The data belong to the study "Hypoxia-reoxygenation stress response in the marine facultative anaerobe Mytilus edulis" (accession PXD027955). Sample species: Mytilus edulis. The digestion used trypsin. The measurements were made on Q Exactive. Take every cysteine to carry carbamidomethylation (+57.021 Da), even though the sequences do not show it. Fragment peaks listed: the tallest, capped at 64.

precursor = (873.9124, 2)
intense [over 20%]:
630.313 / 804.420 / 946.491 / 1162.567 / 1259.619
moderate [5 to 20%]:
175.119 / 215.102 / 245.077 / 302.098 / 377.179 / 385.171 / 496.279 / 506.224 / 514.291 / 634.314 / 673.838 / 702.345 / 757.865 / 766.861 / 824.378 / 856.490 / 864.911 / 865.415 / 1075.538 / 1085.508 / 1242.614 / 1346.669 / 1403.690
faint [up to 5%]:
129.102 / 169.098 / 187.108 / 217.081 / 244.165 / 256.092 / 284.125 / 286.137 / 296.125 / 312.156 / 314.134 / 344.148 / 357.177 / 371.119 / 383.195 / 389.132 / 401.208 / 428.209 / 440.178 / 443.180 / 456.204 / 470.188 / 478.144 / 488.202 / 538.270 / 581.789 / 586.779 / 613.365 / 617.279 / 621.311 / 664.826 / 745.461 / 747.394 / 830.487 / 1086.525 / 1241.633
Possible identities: {"VDEGSPSEAAGLKESDR": 0.99}
Modified residues: none; Matched intensity: 85%; Backbone bonds with an ion: 14 of 16
Annotated peaks: y(1) = 175.119; y(3) = 377.179; y(4) = 506.224; y(5) = 634.314; y(6) = 747.394; y(7) = 804.420; y(9) = 946.491; y(10) = 1075.538; y(10)^2+ = 538.270; y(11) = 1162.567; y(11)^2+ = 581.789; y(12) = 1259.619; y(12)^2+ = 630.313; y(13) = 1346.669; y(13)^2+ = 673.838; y(14) = 1403.690; y(14)^2+ = 702.345; y(15)^2+ = 766.861; y(16)^2+ = 824.378; b(2) = 215.102; b(3) = 344.148; b(5) = 488.202; b(13)^2+ = 621.311; y(5)-17 = 617.279; y(12)-18 = 1241.633; y(12)-17 = 1242.614; y(13)-18^2+ = 664.826; y(15)-18^2+ = 757.865; b(5)-18 = 470.188; a(2) = 187.108; precursor-18^2+ = 864.911; internal SE = 217.081; internal DE = 245.077; internal PSE-18 = 296.125; internal DEG = 302.098; internal PSE = 314.134; internal PSEA = 385.171; internal DEGS = 389.132; precursor-18^2+ 13C = 865.415